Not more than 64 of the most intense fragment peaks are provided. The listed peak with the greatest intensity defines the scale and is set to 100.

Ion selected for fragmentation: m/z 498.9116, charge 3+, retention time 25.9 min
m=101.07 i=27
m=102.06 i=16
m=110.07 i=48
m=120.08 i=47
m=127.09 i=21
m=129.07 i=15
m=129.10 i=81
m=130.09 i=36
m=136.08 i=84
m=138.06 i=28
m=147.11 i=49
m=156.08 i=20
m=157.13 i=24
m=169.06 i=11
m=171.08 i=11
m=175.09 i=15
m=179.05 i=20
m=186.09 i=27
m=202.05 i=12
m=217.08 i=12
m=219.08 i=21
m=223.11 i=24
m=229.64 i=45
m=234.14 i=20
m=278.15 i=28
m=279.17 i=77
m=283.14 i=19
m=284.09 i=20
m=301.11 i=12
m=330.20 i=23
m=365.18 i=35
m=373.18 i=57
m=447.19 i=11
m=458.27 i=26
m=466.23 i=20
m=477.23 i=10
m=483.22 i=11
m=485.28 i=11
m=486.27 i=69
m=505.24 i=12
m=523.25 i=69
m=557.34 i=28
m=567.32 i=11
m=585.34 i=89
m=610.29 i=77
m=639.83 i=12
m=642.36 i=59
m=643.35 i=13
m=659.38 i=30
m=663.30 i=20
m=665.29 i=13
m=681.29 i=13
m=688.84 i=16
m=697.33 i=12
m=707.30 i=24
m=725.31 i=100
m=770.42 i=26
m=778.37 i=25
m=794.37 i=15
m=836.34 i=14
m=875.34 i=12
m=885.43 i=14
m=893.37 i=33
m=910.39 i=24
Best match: TDRIVGQN(deam)SGTSMK
Conf.: confident
Mods: deamidation on N8 | Formula: C59H103N19O24S | Theoretical neutral mass: 1493.7144 Da | Matched intensity: 58% | Protein's organism: Homo sapiens | Order not shown by the fragments: none
What each peak is:
147.11 y1
278.15 y2
365.18 y3
466.23 y4
523.25 y5
610.29 y6
725.31 y7
910.39 y9
639.83 y12^2+
697.33 y13^2+
217.08 b2
373.18 b3
486.27 b4
585.34 b5
642.36 b6
770.42 b7
885.43 b8
129.10 y1-H2O
130.09 y1-NH3
707.30 y7-H2O
836.34 y8-NH3
893.37 y9-NH3
447.19 y9-NH3^2+
567.32 b5-H2O
458.27 a4
557.34 a5
186.09 int. GQ
219.08 int. SM
301.11 int. GQN(deam)
101.07 immonium Q

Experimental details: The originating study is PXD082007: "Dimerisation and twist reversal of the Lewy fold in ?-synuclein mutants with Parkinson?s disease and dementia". The sample is from Homo sapiens. The sample: material: brain; extract: sarkosyl-insoluble fraction; method: label-free LC-MS/MS, Q Exactive Plus. The enzyme used for digestion was trypsin. The technique used to fragment the peptides was HCD.